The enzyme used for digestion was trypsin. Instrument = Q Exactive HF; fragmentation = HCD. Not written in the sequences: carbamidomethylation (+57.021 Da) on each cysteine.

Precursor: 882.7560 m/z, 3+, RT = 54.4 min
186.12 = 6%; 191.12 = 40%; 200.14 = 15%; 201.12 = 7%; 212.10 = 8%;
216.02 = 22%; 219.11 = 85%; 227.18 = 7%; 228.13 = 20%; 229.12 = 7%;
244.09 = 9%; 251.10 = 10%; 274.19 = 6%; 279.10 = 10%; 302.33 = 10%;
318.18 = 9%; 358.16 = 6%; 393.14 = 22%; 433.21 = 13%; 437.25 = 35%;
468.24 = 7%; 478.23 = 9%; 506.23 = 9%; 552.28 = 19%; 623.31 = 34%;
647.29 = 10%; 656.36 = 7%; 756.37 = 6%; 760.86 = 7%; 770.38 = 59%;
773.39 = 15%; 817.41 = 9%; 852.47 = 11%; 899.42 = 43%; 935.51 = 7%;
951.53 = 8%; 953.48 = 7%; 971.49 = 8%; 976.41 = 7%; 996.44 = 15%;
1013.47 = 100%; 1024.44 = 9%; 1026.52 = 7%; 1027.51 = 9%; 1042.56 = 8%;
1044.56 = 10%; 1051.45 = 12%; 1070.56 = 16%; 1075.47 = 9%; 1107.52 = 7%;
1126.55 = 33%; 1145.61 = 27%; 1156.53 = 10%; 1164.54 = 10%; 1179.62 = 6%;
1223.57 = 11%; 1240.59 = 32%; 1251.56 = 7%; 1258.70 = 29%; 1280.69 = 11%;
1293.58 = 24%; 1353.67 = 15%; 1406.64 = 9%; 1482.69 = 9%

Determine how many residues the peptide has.
23 amino acid residues.

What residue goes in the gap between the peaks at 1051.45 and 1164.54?
Gap of 113.09 observed, consistent with residue mass 113.08 for leucine or isoleucine (L/I).

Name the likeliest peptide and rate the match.
FAVDCSAGKDLELNLNEFADYVR, confident, 99%

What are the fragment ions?
186.12 = internal GK, 191.12 = a2+, 200.14 = internal LN-CO, 201.12 = internal DL-CO, 219.11 = b2+, 228.13 = internal LN, 229.12 = internal DL, 244.09 = internal NE, 274.19 = y2+, 318.18 = b3+, 358.16 = internal DLE, 433.21 = b4+, 437.25 = y3+, 552.28 = y4+, 623.31 = y5+, 647.29 = b12++, 760.86 = b14++, 770.38 = y6+, 899.42 = y7+, 996.44 = y8-NH3+, 1013.47 = y8+, 1027.51 = y18++, 1051.45 = b10+, 1107.52 = y19++, 1126.55 = y9+, 1156.53 = y20-NH3++, 1164.54 = b11+, 1223.57 = y10-NH3+, 1240.59 = y10+, 1293.58 = b12+, 1353.67 = y11+
Likely interfering peptide: DYNIITNDVILDSLR, charge 2, m/z 882.46; its peaks: 279.10 = b2+, 393.14 = b3+, 506.23 = b4+, 1145.61 = y10+, 1258.70 = y11+